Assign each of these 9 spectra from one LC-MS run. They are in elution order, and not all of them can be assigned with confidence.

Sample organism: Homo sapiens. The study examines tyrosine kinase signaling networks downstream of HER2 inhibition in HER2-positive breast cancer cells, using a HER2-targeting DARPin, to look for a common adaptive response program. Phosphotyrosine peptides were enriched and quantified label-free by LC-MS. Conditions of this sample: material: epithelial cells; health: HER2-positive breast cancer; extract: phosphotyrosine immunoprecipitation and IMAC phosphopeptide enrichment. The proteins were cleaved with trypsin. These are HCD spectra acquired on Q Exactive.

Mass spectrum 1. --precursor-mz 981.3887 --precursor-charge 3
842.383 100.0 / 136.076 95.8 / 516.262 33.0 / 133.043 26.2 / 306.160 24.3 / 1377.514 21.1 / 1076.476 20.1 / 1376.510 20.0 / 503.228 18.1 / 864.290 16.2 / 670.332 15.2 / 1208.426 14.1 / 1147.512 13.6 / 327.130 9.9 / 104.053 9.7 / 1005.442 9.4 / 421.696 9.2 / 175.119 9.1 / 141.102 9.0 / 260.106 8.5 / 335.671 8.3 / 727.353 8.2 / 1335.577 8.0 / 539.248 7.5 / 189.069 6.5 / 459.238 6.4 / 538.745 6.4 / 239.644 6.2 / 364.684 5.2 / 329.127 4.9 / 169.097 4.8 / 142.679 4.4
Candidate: [TMT6plex]-DGGGPGGDYAAMGAC[Carbamidomethyl]PASEQGY[Phospho]EEMR (very high)
Chemical formula: C114[13C]4H178N32[15N]O47PS3 | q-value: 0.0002 | From protein: Receptor tyrosine-protein kinase erbB-3 (ERBB3, P21860) | Order taken from the database: D1-G3, P5-G6, M12-G13, A14-C15, P16-A17, S18-Q20, G21-E24
What each peak is: y1 175.119, y2 306.160, y6 864.290, y9 1208.426, y11 1376.510, b3 459.238, b4 516.262, b6 670.332, b7 727.353, b8 842.383, b9 1005.442, b10 1076.476, b11 1147.512, b13 1335.577, int PA-CO 141.102, int PA 169.097, int MG 189.069, int AMG 260.106, int PGGD 327.130, int AC[Carbamidomethyl]P 329.127, Imm-M 104.053, Imm-C(cam) 133.043, Imm-Y 136.076, y11 isotope 1377.514

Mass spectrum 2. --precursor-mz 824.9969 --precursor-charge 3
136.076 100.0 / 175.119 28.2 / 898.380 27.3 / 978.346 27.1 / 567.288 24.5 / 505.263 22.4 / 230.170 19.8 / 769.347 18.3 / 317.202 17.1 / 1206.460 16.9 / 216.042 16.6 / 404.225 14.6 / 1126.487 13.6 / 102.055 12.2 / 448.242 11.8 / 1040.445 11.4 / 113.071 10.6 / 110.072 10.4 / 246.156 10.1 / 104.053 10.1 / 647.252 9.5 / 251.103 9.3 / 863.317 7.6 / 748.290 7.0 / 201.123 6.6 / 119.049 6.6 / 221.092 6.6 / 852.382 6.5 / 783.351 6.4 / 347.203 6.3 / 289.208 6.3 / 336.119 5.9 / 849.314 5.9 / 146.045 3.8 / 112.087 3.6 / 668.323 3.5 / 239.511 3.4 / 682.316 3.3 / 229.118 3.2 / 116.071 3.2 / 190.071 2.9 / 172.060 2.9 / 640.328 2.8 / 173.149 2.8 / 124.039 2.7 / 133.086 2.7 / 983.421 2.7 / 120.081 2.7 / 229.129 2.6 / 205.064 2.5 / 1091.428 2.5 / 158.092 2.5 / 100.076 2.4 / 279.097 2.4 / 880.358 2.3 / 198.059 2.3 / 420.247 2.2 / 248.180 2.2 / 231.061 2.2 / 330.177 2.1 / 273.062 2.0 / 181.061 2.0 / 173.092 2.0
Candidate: [TMT6plex]-SMGY[Phospho]DDLDYGM[Oxidation]MSDYGTAR (low); or [TMT6plex]-SMGY[Phospho]DDLDYGMM[Oxidation]SDYGTAR (very low); or [TMT6plex]-SMGYDDLDY[Phospho]GM[Oxidation]MSDYGTAR (very low)
Positional isomers that this scan does not fully resolve.
From protein: Catenin delta-1 (CTNND1, O60716)
What each peak is for the leading candidate: y1 175.119, y2 246.156, y3 347.203, y4 404.225, y5 567.288, y6 682.316, y7 769.347, b1 317.202, b2 448.242, b3 505.263, b4 748.290, b5 863.317, b6 978.346, b7 1091.428, b8 1206.460, y1-NH3 158.092, y2-NH3 229.129, y3-NH3 330.177, y9-CH4SO 983.421, y10-CH4SO 1040.445, a1 289.208, a2 420.247, int TA 173.092, int DL-CO 201.123, int GM[Oxidation] 205.064, int YG 221.092, int DL 229.118, int DD 231.061, int DY-CO 251.103, int DY 279.097, int DYG 336.119, Imm-M 104.053, Imm-R-NH3 112.087, Imm-Y 136.076, Imm-Y(ph) 216.042, cleaved tag 230.170

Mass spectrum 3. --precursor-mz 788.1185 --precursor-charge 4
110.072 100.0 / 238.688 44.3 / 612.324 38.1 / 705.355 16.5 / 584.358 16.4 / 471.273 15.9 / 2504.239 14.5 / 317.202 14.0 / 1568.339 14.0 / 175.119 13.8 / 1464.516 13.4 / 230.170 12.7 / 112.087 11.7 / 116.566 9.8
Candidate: [TMT6plex]-SPGLMSEDSNLHY[Phospho]ADIQVC[Carbamidomethyl]SRPHAR (low); or [TMT6plex]-SPGLMS[Phospho]EDSNLHYADIQVC[Carbamidomethyl]SRPHAR (very low); or [TMT6plex]-SPGLMSEDS[Phospho]NLHYADIQVC[Carbamidomethyl]SRPHAR (very low)
Positional isomers that this scan does not fully resolve.
From protein: Uncharacterized protein C11orf52 (C11orf52, Q96A22)
What each peak is for the leading candidate: y1 175.119, y10++ 612.324, y12++ 705.355, b1 317.202, b3 471.273, b4 584.358, Imm-H 110.072, Imm-R-NH3 112.087, cleaved tag 230.170

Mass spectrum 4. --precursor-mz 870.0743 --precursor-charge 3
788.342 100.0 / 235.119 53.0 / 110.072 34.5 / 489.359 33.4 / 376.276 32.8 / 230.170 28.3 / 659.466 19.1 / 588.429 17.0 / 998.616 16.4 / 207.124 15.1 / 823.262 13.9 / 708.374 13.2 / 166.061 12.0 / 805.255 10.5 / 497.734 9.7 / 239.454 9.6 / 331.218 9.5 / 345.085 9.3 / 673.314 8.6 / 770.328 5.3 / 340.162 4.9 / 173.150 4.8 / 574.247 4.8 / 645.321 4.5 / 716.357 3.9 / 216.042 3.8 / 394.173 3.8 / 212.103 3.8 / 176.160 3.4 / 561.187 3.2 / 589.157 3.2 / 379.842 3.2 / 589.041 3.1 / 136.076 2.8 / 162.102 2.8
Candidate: [TMT6plex]-TY[Phospho]VDPHTY[Phospho]EDPNQAVLK[TMT6plex] (moderate); or [TMT6plex]-TY[Phospho]VDPHT[Phospho]YEDPNQAVLK[TMT6plex] (very low)
Positional isomers that this scan does not fully resolve.
From protein: Ephrin type-A receptor 2 (EPHA2, P29317)
What each peak is for the leading candidate: y1 376.276, y2 489.359, y3 588.429, y4 659.466, y7 998.616, b1 331.218, b2 574.247, b3 673.314, b4 788.342, b4-H2O 770.328, a3 645.321, int PH-CO 207.124, int PN 212.103, int PH 235.119, int PNQ 340.162, int TY[Phospho] 345.085, int TY[Phospho]ED 589.157, int PHTY[Phospho]ED 823.262, Imm-H 110.072, Imm-Y 136.076, Imm-Y(ph) 216.042, cleaved tag 230.170

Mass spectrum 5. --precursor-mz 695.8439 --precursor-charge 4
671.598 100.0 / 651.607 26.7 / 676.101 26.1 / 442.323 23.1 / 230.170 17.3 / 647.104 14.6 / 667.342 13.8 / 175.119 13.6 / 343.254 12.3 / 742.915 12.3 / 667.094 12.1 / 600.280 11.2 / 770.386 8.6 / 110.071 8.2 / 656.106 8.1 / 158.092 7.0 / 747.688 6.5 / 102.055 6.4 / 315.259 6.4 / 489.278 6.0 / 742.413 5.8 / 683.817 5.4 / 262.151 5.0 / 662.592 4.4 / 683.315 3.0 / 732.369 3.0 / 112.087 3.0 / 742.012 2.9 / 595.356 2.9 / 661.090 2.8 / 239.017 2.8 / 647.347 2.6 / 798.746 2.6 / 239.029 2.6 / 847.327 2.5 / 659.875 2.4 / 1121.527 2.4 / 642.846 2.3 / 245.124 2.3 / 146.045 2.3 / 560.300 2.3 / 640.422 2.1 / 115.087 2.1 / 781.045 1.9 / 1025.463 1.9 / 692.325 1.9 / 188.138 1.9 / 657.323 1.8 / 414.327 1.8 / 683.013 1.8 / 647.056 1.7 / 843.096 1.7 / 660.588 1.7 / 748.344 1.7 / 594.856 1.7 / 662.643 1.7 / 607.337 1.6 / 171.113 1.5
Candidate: [TMT6plex]-LVPTGPTHREPS[Phospho]PVRY[Phospho]DNLSR (high)
Chemical formula: C112[13C]4H189N34[15N]O40P2 | From protein: Palmitoyltransferase ZDHHC5 (ZDHHC5, Q9C0B5) | Order taken from the database: P3-T4, G5-R9, E10-S12, P13-R15, Y16-D17, N18-L19
What each peak is: y1 175.119, y2 262.151, y4 489.278, y6 847.327, y9++ 600.280, b1 343.254, b2 442.323, b4 640.422, b9++ 594.856, y1-NH3 158.092, y2-NH3 245.124, y11-H3PO4++ 683.315, b12-H3PO4++ 742.413, a1 315.259, a2 414.327, Imm-E 102.055, Imm-H 110.071, Imm-R-NH3 112.087, cleaved tag 230.170

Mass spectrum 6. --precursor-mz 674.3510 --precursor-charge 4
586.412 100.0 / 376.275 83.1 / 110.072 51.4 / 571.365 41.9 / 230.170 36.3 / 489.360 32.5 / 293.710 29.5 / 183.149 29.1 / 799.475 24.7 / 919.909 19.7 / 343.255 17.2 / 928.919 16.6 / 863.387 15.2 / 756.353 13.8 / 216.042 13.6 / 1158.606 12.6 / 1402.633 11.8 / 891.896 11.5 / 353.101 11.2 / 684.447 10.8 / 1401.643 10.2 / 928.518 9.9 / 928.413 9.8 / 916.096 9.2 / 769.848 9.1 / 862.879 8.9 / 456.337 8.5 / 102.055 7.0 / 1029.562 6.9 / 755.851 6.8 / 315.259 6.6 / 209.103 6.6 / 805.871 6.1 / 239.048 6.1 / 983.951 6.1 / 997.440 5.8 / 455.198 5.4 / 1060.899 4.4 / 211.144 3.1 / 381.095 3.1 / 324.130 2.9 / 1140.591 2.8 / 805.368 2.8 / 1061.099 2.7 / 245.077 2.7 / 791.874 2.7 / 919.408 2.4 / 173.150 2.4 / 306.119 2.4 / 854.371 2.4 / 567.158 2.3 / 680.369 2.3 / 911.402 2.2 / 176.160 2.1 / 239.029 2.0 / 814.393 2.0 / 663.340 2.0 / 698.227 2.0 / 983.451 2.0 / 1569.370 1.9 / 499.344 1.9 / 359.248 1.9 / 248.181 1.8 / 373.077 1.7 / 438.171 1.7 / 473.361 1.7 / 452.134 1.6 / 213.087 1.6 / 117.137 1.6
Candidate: unassigned

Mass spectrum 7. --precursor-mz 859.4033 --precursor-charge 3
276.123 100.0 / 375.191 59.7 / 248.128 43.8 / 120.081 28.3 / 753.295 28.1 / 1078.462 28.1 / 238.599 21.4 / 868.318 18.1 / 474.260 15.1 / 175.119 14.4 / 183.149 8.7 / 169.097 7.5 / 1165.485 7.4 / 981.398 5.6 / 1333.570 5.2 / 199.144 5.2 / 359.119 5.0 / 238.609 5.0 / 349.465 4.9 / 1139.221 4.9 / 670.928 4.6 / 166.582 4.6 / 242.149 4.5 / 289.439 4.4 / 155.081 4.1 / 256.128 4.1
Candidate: no peptide assigned

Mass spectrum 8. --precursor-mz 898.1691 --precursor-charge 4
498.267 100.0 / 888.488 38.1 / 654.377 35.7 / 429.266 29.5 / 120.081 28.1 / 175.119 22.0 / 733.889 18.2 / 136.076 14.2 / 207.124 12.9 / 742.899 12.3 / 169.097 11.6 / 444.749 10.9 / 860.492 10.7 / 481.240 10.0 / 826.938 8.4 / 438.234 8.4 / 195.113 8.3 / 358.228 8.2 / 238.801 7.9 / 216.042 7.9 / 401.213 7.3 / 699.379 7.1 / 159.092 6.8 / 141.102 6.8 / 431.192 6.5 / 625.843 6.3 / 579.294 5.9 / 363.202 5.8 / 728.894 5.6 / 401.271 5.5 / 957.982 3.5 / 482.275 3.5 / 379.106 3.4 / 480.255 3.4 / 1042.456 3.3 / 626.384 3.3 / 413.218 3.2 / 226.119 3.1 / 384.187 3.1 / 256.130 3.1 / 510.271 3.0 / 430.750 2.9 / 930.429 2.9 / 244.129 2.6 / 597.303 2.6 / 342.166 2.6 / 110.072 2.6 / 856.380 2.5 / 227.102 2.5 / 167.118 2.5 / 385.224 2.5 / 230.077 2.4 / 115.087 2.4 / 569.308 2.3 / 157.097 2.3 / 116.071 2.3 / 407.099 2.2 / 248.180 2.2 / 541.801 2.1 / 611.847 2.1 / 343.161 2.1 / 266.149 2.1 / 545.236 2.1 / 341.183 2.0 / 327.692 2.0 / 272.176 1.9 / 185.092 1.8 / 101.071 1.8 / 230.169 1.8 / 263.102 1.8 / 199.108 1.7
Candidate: [TMT6plex]-ESGNALDYQEEAGRPLRETHHNDQDPEPR (low)
What each peak is: y1 175.119, y3 401.213, y4 498.267, y7 856.380, y23+++ 930.429, y3-NH3 384.187, y4-H2O 480.255, y4-NH3 481.240, y9-H2O++ 545.236, Imm-Q 101.071, Imm-H 110.072, Imm-Y 136.076, cleaved tag 230.169

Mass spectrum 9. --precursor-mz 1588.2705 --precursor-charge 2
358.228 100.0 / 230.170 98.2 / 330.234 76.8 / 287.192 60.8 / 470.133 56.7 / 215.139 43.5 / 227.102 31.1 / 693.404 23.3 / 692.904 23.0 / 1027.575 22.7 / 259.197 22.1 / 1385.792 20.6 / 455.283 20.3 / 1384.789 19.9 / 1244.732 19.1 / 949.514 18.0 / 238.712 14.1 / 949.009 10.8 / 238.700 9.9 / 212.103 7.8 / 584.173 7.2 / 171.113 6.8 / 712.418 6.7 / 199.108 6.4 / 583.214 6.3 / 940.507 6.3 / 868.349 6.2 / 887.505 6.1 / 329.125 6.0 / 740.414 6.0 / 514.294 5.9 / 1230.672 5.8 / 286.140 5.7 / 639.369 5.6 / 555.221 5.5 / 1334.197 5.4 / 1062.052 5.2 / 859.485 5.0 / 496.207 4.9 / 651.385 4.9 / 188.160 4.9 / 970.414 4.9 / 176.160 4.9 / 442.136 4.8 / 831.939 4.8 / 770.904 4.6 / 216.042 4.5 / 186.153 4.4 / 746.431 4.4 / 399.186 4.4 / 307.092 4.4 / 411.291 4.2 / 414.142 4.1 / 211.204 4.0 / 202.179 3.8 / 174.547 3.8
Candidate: [TMT6plex]-GAPPSTFK[TMT6plex]GT[Phospho]PTAENPEY[Phospho]LGLDVPV (moderate); or [TMT6plex]-GAPPSTFK[TMT6plex]GT[Phospho]PT[Phospho]AENPEYLGLDVPV (very low)
Positional isomers that this scan does not fully resolve.
From protein: Receptor tyrosine-protein kinase erbB-2 (ERBB2, P04626)
What each peak is for the leading candidate: y2 215.139, y7 712.418, b1 287.192, b2 358.228, b3 455.283, b5 639.369, b6 740.414, b8 1244.732, b10-H3PO4 1384.789, b12-H2O++ 831.939, b15-H3PO4++ 949.009, b17-H3PO4++ 1062.052, a1 259.197, a2 330.234, int LG 171.113, int PT 199.108, int NP 212.103, int PE 227.102, int PST 286.140, int PTAE 399.186, int Y[Phospho]LG 414.142, int PEY[Phospho] 470.133, int PEY[Phospho]L 583.214, int NPEY[Phospho] 584.173, Imm-Y(ph) 216.042, cleaved tag 230.170, b15-H3PO4++ isotope 949.514, b10-H3PO4 isotope 1385.792